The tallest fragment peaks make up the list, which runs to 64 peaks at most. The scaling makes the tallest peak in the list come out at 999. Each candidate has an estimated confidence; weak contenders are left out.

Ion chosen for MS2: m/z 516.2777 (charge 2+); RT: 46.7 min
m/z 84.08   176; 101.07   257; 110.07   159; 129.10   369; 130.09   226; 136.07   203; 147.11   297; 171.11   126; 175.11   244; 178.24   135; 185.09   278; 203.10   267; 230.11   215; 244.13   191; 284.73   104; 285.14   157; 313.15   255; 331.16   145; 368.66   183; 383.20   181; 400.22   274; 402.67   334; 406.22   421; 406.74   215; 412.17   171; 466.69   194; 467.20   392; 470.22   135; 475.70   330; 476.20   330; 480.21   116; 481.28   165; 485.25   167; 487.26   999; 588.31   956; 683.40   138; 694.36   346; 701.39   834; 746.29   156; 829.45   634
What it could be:
1) TTQLTPSQR (prob. 0.98)
Modified residues: none; Chemical formula: C42H74N14O16; Error: +0.1 ppm; Share of listed intensity explained: 51%; Bond coverage: 4 of 8; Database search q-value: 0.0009
Peak labels: 101.07 immonium Q | 175.11 a2+ | 185.09 b2-H2O+ | 203.10 b2+ | 230.11 int TQ | 244.13 y4++ | 313.15 b3-H2O+ | 331.16 b3+ | 406.22 y7-H2O++ | 487.26 y4+ | 588.31 y5+ | 683.40 y6-H2O+ | 701.39 y6+ | 829.45 y7+

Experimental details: Conditions of this sample: organism: Saccharomyces cerevisiae. Protease used: trypsin. Fragmentation by HCD.